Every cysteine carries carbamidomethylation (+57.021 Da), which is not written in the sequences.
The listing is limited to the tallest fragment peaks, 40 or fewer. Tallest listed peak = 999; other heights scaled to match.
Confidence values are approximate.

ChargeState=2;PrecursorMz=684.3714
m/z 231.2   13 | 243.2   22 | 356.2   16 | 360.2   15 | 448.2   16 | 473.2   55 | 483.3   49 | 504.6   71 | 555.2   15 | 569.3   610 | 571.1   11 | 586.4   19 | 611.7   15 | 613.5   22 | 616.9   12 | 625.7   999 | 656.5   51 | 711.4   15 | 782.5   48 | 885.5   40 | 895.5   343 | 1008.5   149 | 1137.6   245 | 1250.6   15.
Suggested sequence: [+26.0157]-RGDGAPMAIIELV
Reliability: 65%
Observed mass: 1366.728 Da
Fragment ions: 231.2 y2 | 360.2 y3 | 473.2 y4 | 483.3 b5 | 569.3 b11^2 | 586.4 y5 | 625.7 b12^2 | 711.4 b7 | 782.5 b8 | 885.5 y8 | 895.5 b9 | 1008.5 b10 | 1137.6 b11 | 1250.6 b12

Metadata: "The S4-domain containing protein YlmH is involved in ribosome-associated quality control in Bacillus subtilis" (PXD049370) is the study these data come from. The sample derives from Bacillus subtilis subsp. subtilis str. 168. Sample conditions: strain: 168; material: cells; medium: LB; extract: anti-FLAG affinity pull-down, in-gel tryptic digest. Proteins were subjected to digestion with trypsin. Instrument | Q Exactive Plus. Expect fragment mass errors of up to 0.5 m/z.